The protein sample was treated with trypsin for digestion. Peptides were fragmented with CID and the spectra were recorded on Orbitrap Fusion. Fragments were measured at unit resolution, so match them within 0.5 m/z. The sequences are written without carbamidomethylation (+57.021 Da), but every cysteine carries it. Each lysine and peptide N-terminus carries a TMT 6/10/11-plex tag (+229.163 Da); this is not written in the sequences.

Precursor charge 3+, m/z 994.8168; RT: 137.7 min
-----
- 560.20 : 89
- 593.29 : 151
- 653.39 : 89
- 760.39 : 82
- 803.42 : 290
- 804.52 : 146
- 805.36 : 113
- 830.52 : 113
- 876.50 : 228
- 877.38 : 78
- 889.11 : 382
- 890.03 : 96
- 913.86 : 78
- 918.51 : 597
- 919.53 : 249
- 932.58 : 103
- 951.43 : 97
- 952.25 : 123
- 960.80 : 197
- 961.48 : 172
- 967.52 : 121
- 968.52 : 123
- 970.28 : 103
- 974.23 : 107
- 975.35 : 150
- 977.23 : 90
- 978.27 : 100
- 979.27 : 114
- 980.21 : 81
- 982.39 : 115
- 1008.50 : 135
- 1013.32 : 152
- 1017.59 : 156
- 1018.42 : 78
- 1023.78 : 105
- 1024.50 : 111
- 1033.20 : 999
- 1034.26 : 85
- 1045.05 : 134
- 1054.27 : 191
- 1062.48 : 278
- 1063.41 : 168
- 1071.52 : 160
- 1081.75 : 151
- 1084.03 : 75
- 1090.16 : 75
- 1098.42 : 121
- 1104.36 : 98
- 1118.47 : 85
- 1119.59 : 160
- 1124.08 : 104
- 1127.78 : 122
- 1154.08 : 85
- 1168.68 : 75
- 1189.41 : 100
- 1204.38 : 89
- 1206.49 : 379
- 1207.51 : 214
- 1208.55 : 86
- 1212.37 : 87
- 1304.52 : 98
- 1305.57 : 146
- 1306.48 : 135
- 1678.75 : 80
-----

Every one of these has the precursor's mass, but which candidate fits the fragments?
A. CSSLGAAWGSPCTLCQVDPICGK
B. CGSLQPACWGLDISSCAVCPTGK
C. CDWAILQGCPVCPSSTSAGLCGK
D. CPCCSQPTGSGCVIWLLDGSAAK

The answer is A, CSSLGAAWGSPCTLCQVDPICGK.

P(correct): 99%
Fragment matches: 1033.20 = b17 2+, 918.51 = y6, 889.11 = y13 2+, 1206.49 = b10, 803.42 = y5, 1062.48 = b8, 876.50 = b7, 1207.51 = b10 iso1, 960.80 = y15 2+, 1054.27 = y16 2+, 1063.41 = b8 iso1, 1119.59 = b9, 1017.59 = y7, 593.29 = y3, 1305.57 = y9, 804.52 = y5 iso1, 1306.48 = y9 iso1, 830.52 = b14-H2O 2+, 932.58 = y14 2+, 1304.52 = b22 2+, 653.39 = y9 2+, 760.39 = y11 2+, 1018.42 = y7 iso1, 877.38 = b7 iso1